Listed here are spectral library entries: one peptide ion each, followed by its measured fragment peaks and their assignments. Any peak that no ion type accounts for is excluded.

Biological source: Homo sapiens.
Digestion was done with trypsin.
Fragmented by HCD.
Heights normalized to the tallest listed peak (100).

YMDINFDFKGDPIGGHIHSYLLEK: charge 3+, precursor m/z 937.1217
mass=110.071;height=17[Imm-H] mass=120.080;height=11[Imm-F] mass=129.102;height=34[y1-H2O] mass=130.086;height=15[y1-NH3] mass=136.075;height=97[Imm-Y] mass=147.112;height=26[y1] mass=258.143;height=24[y2-H2O] mass=267.114;height=79[a2]
mass=276.152;height=20[y2] mass=295.109;height=27[b2] mass=389.236;height=14[y3] mass=410.135;height=100[b3] mass=502.319;height=12[y4] mass=627.330;height=14[y11++] mass=637.262;height=11[b5] mass=732.400;height=73[y13++]
mass=732.901;height=76[y13++ isotope] mass=752.425;height=19[y6] mass=818.425;height=19[y15++] mass=839.089;height=15[y22+++] mass=889.474;height=41[y7] mass=956.003;height=21[y17++] mass=956.508;height=31[y17++ isotope] mass=1002.558;height=18[y8]
mass=1013.522;height=20[y18++] mass=1014.018;height=29[y18++ isotope] mass=1087.053;height=22[y19++] mass=1144.073;height=36[y20++] mass=1144.574;height=60[y20++ isotope] mass=1253.654;height=23[y11] mass=1258.137;height=29[y22++] mass=1346.570;height=31[b11]
mass=1463.803;height=28[y13] mass=1635.845;height=13[y15]
ID confidence: confident

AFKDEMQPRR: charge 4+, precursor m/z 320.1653
mass=120.081;height=49[Imm-F] mass=175.119;height=42[y1] mass=191.118;height=7[a2] mass=344.190;height=26[y5++] mass=353.849;height=8[y8+++] mass=399.707;height=17[y6-H2O++] mass=402.873;height=6[y9+++] mass=408.710;height=52[y6++]
mass=411.249;height=15[y3-NH3] mass=428.276;height=6[y3] mass=466.224;height=100[y7++] mass=530.273;height=9[y8++] mass=539.309;height=5[y4-NH3]
ID confidence: confident

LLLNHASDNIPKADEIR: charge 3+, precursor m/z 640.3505
mass=102.055;height=14[Imm-E] mass=110.071;height=42[Imm-H] mass=175.119;height=48[y1] mass=199.180;height=61[a2] mass=227.175;height=46[b2] mass=288.202;height=49[y2] mass=414.731;height=69[y7++] mass=417.246;height=20[y3]
mass=564.957;height=17[y15+++] mass=603.313;height=38[y5] mass=664.843;height=18[y12++] mass=731.413;height=13[y6] mass=733.370;height=17[y13++] mass=790.392;height=13[y14++] mass=790.897;height=15[y14++ isotope] mass=828.456;height=100[y7]
mass=847.438;height=14[b8-NH3] mass=864.456;height=19[b8] mass=978.501;height=35[b9]
ID confidence: confident